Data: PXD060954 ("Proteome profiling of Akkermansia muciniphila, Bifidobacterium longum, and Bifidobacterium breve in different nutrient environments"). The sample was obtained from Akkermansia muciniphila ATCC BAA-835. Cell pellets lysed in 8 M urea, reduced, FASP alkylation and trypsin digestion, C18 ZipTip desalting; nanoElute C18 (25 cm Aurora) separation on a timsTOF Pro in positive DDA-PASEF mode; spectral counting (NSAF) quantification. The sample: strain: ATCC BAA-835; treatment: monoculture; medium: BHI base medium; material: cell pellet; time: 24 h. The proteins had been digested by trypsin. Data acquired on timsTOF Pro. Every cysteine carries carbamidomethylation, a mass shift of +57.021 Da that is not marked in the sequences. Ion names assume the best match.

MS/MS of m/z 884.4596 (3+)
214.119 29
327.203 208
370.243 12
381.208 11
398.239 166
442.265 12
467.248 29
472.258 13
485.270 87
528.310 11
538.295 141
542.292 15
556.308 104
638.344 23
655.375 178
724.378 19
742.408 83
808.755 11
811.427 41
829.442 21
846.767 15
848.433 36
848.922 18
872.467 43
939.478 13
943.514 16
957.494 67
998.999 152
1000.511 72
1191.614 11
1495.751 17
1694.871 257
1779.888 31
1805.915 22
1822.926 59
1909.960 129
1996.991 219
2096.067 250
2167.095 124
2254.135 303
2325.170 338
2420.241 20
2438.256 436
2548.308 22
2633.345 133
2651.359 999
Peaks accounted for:
  872.467 y8
  943.514 y9
  472.258 y9^2+
  1694.871 y16
  1822.926 y17
  1909.960 y18
  1996.991 y19
  998.999 y19^2+
  2096.067 y20
  2167.095 y21
  2254.135 y22
  2325.170 y23
  2438.256 y24
  214.119 b2
  327.203 b3
  398.239 b4
  485.270 b5
  556.308 b6
  655.375 b7
  742.408 b8
  829.442 b9
  957.494 b10
  1191.614 b12
  1779.888 b18
  1805.915 y17-NH3
  2420.241 y24-H2O
  381.208 b4-NH3
  538.295 b6-H2O
  638.344 b7-NH3
  811.427 b9-H2O
  939.478 b10-H2O
  370.243 a4
  528.310 a6
  2651.359 precursor
Best match: NVIASAVSSQPHPYASVAPISEAVEK
P(correct): 0.90
Formula: C117H187N31O39
Calculated monoisotopic mass: 2650.3602 Da
Bond coverage: 12 of 25
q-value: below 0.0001
Protein match: Uncharacterized protein (Amuc_1411, B2UKW1)
Protein positions: 126-151
Neutral mass: 2650.357 Da
Residues the ladder does not order: N1-V2, P11-H12, P13-V17, P19-K26